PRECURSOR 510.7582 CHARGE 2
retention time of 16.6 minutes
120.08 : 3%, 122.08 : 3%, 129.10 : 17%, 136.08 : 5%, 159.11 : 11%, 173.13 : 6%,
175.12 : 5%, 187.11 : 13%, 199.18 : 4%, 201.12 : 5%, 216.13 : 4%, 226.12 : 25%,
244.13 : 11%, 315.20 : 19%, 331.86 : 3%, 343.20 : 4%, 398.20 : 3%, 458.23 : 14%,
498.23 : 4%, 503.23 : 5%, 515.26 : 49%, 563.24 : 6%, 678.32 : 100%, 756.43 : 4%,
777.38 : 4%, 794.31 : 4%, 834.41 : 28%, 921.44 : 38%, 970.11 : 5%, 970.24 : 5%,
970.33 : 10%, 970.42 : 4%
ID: VSGVYGPGER (firm, 99%)
PTMs: none; Elemental formula: C44H69N13O15; Calculated monoisotopic mass: 1019.5036 Da; Mass error: -1.7 ppm; Explained intensity: 80%; Cleavages seen: 7 of 9; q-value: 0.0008; Species: Spironucleus salmonicida; Precursor neutral mass: 1019.502 Da; Residues whose order the peaks leave open: P7-E9
Assigned peaks:
175.12	y1 +R
458.23	y4 +PGE
515.26	y5 +G
678.32	y6 +Y
777.38	y7 +V
834.41	y8 +G
921.44	y9 +S
187.11	b2 +VS
244.13	b3 +G
343.20	b4 +V
498.23	y5-NH3
226.12	b3-H2O
159.11	a2
216.13	a3
315.20	a4
136.08	imm. Y

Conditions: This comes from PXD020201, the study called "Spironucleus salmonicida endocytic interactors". The sample material stems from Spironucleus salmonicida. Native anti-HA co-immunoprecipitation from wild-type and HA-CHC transgenic S. salmonicida trophozoites without cross-linking; SDS-PAGE, Instant blue staining, in-gel trypsin digestion; label-free LC-MS/MS on Orbitrap Fusion Lumos; Scaffold spectral-count filtering. Sample conditions: extract: native anti-HA co-immunoprecipitation eluate. Digestion was done with trypsin. Instrument used: Orbitrap Fusion Lumos.